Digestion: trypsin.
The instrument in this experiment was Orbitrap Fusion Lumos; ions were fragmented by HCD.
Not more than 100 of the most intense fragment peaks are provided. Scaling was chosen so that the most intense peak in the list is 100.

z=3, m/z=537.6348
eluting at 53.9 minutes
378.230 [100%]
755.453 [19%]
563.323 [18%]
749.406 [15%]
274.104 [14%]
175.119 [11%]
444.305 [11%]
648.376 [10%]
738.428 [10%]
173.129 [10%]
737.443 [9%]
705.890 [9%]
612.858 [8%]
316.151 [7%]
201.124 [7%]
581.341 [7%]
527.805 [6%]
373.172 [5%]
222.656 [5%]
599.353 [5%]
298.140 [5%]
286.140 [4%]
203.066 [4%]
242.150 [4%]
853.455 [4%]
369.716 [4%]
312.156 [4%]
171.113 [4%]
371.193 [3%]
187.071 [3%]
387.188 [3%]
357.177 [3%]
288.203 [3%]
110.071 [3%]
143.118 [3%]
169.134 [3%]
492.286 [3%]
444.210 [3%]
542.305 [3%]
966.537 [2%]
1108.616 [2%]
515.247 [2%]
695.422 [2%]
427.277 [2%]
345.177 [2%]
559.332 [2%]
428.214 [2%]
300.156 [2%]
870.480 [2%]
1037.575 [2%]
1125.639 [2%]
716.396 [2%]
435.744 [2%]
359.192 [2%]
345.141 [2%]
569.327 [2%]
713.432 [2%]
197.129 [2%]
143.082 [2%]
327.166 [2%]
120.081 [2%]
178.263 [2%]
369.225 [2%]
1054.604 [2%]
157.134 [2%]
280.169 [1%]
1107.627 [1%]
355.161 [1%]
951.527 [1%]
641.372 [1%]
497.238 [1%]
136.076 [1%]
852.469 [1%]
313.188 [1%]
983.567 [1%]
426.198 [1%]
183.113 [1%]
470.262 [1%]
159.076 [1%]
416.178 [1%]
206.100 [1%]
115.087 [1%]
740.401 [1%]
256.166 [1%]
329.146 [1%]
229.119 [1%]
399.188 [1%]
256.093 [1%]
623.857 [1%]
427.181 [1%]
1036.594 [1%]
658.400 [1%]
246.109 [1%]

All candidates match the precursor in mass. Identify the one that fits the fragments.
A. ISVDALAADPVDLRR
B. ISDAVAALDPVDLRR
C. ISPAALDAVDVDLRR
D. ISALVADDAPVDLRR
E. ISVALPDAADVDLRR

ISDAVAALDPVDLRR, listed as B. How many b and y ions match? 15 for A, 23 for B, 9 for C, 11 for D and 9 for E.

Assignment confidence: 0.99
Ion assignments: 115.087 [internal AA-CO]; 143.082 [internal AA]; 143.118 [internal AV-CO]; 159.076 [internal DA-CO]; 169.134 [internal PV-CO]; 171.113 [internal AV]; 173.129 [a2]; 175.119 [y1]; 183.113 [b2-H2O]; 187.071 [internal DA]; 197.129 [internal PV]; 201.124 [b2]; 203.066 [internal SD]; 222.656 [y3 2+]; 229.119 [internal LD]; 242.150 [internal AVA]; 256.093 [internal SDA-H2O]; 256.166 [internal AAL]; 274.104 [internal SDA]; 280.169 [y4 2+]; 286.140 [internal DAV]; 298.140 [b3-H2O]; 300.156 [internal ALD]; 312.156 [internal DPV]; 313.188 [internal AVAA]; 316.151 [b3]; 357.177 [internal DAVA]; 359.192 [a4]; 369.225 [y6-H2O 2+]; 369.716 [y6-NH3 2+]; 371.193 [internal AALD]; 373.172 [internal SDAV]; 378.230 [y6 2+]; 387.188 [b4]; 427.181 [internal DPVD]; 427.277 [y3-NH3]; 435.744 [y7 2+]; 444.305 [y3]; 492.286 [y8 2+]; 527.805 [y9 2+]; 542.305 [y4-NH3]; 559.332 [y4]; 563.323 [y10 2+]; 581.341 [internal PVDLR]; 612.858 [y11 2+]; 641.372 [y5-NH3]; 648.376 [y12 2+]; 658.400 [y5]; 705.890 [y13 2+]; 737.443 [y6-H2O]; 738.428 [y6-NH3]; 740.401 [y14-H2O 2+]; 749.406 [y14 2+]; 755.453 [y6]; 852.469 [y7-H2O]; 853.455 [y7-NH3]; 870.480 [y7]; 966.537 [y8-NH3]; 983.567 [y8]; 1036.594 [y9-H2O]; 1037.575 [y9-NH3]; 1054.604 [y9]; 1107.627 [y10-H2O]; 1108.616 [y10-NH3]; 1125.639 [y10]